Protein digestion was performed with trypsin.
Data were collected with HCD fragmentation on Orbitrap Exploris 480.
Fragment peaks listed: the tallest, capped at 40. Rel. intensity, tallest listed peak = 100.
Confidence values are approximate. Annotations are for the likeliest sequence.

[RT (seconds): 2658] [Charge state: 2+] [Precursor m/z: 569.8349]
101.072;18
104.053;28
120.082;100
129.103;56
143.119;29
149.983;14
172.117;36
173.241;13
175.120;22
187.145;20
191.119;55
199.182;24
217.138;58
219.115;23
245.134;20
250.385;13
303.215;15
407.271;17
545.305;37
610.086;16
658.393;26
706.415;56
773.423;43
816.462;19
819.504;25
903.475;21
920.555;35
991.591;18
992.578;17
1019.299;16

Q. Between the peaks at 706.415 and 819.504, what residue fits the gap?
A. The spacing of 113.089 matches leucine or isoleucine (L/I), whose residue mass is 113.084.

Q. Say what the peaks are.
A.
y3	407.271
y6	706.415
y7	819.504
y8	920.555
y9	991.591
b2	219.115
y1-H2O	129.103
a2	191.119
imm F	120.082

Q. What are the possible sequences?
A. FATLADILFK - very strong

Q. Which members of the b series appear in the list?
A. b2.